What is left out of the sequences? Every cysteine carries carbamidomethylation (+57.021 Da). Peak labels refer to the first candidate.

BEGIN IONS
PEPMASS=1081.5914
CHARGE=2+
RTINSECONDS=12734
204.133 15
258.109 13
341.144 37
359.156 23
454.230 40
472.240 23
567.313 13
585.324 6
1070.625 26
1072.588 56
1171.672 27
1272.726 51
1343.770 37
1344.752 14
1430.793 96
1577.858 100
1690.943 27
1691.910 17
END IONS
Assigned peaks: 204.133: y2, 1070.625: y11, 1171.672: y12, 1272.726: y13, 1343.770: y14, 1430.793: y15, 1577.858: y16, 1690.943: y17, 258.109: b2, 359.156: b3, 472.240: b4, 585.324: b5, 341.144: b3-H2O, 454.230: b4-H2O, 567.313: b5-H2O, 1072.588: parent-H2O²⁺
Candidate peptides:
#1 EQTLLFSATTGGAALRDIIGK, secure
Residues the ladder does not order: E1-Q2, G11-I19, G20-K21

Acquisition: The biological material was derived from Pseudomonas putida KT2440. The sample: strain: PaW85 (KT2440 isogenic); material: whole cells; genotype: rluA deletion; medium: M9 glucose + casamino acids; time: mid-log phase. The protease used was trypsin. Instrument for these spectra: LTQ Orbitrap XL.